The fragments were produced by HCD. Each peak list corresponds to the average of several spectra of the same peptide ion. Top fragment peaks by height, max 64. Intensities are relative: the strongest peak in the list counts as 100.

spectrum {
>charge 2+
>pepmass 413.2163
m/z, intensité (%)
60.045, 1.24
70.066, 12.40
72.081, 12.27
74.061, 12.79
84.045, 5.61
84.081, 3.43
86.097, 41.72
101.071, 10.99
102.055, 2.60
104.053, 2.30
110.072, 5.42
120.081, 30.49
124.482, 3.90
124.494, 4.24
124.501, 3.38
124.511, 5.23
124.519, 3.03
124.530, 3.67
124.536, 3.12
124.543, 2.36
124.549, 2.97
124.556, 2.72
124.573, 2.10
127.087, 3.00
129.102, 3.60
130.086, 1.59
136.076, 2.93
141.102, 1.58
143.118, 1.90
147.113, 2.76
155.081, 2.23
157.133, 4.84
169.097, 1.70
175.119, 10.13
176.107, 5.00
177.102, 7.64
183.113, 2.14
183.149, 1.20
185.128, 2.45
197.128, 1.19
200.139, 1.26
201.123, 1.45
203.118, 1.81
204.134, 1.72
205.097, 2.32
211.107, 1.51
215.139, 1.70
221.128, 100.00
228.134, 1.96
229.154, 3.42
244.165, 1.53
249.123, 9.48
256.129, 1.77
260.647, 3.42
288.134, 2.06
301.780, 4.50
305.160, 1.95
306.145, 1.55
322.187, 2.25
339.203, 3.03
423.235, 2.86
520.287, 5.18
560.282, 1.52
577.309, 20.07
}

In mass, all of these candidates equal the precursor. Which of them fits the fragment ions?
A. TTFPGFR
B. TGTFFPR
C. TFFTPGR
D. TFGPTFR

Answer: D
Totals of matched b and y ions: 2 for A, 1 for B, 3 for C and 8 for D.

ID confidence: 99%
Peak assignments: 70.07: P immonium, 74.06: a1, 120.08: F immonium, 127.09: int(GP-CO), 155.08: int(GP), 175.12: y1, 177.10: int(FG-CO), 205.10: int(FG), 221.13: a2, 249.12: b2, 256.13: int(GPT), 260.65: y4++, 288.13: b3-H2O, 305.16: y2-NH3, 306.15: b3, 322.19: y2, 423.24: y3, 520.29: y4, 560.28: y5-NH3, 577.31: y5